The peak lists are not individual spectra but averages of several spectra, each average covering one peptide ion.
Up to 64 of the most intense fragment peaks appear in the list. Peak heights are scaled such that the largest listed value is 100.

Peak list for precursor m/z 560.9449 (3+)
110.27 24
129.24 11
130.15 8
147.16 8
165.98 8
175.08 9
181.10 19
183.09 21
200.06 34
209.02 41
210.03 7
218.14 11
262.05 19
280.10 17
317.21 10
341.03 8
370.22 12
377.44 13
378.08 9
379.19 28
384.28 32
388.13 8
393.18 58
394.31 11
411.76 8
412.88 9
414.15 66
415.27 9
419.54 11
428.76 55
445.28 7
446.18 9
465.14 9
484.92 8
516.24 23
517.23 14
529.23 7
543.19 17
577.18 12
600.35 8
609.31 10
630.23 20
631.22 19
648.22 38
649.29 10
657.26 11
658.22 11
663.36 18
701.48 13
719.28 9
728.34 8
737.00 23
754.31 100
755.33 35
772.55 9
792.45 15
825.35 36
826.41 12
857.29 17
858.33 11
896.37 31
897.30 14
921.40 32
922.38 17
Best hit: HAAPSPSHAAPGADAPAR [confident]
Calculated mass: 1679.8128 Da | Residues whose order the peaks leave open: P4-S5, P6-S7, G12-A13, A15-A17
Ion assignments: 175.08 = y1, 181.10 = a2, 209.02 = b2, 262.05 = b3-H2O, 280.10 = b3, 393.18 = b8++, 414.15 = y4, 415.27 = y4 M+1, 428.76 = b9++, 446.18 = b5-H2O, 529.23 = y5, 543.19 = b6-H2O, 577.18 = b13++, 600.35 = y6 or y13-H2O++, 609.31 = y13++, 630.23 = b7-H2O, 648.22 = b7, 649.29 = b7 M+1, 657.26 = y7, 701.48 = y15++, 737.00 = y16++, 754.31 = y8, 755.33 = y8 M+1, 772.55 = y17++, 825.35 = y9, 826.41 = y9 M+1, 896.37 = y10, 897.30 = y10 M+1

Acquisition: The sample was sourced from Zea mays. How were the ions fragmented? By HCD. Low-resolution MS/MS; allow 0.5 m/z on fragment masses.